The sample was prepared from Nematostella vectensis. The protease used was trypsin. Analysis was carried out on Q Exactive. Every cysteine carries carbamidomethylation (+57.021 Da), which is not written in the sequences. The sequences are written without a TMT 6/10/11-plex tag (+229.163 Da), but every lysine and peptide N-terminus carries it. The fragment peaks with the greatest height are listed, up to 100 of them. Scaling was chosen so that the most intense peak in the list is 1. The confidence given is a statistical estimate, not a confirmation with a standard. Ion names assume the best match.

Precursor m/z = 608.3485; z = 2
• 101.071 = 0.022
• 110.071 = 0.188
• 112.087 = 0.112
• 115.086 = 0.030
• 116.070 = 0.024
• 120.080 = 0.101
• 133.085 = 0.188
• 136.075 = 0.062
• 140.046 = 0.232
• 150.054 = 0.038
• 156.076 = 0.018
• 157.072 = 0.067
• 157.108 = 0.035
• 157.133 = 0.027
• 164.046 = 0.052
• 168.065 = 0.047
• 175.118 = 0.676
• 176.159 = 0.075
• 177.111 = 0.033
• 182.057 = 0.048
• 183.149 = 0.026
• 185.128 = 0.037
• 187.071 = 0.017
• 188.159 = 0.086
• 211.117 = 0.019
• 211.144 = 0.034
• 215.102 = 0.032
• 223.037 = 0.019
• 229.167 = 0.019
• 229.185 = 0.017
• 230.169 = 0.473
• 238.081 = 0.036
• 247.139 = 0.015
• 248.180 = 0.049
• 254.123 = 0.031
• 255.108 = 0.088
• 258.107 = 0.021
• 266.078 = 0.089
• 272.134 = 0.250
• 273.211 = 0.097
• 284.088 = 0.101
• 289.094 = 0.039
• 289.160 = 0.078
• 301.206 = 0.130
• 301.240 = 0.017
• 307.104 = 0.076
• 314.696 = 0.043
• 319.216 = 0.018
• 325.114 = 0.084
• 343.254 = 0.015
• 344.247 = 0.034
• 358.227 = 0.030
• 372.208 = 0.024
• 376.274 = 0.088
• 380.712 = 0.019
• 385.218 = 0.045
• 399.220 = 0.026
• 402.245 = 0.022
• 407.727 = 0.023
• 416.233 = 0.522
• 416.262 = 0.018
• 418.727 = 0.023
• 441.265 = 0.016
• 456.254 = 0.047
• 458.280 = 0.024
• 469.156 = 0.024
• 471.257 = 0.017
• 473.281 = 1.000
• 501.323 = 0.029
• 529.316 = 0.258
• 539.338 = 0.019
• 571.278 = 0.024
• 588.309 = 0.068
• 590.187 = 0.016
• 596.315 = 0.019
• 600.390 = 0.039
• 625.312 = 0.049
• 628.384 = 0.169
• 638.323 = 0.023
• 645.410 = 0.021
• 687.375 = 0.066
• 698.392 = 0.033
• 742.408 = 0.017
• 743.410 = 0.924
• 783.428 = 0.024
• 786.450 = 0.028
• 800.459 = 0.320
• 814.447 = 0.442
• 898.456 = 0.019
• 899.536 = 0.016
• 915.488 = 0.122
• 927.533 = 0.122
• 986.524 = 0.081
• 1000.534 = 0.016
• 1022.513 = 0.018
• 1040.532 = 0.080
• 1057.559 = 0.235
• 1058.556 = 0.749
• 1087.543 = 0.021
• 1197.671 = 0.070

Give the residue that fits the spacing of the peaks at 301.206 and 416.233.
A difference of 115.027 is observed; it matches aspartate (D), residue mass 115.027.

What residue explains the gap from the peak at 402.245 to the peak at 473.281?
Measured gap 71.036 versus residue mass 71.037: a match to alanine (A).

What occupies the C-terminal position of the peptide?
Arginine, symbol R.

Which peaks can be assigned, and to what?
112.09  immonium R-NH3
157.11  y1-H2O
157.13  internal AI-CO
175.12  y1
185.13  internal AI
187.07  internal DA
215.10  internal VD
230.17  tag ion
272.13  y2-NH3
273.21  a1
289.16  y2
301.21  b1
385.22  y3-NH3
399.22  internal LVDA
402.25  y3
416.23  b2
456.25  y4-NH3
473.28  y4
501.32  a3
529.32  b3
571.28  y5-NH3
588.31  y5
600.39  a4
628.38  b4
687.38  y6
743.41  b5
783.43  y7-NH3
786.45  a6
800.46  y7
814.45  b6
898.46  y8-NH3
899.54  a7
915.49  y8
927.53  b7

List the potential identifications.
ADLVDAINR
How sure: 99%

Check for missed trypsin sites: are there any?
Zero.

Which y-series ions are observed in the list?
y1, y2, y3, y4, y5, y6, y7 and y8.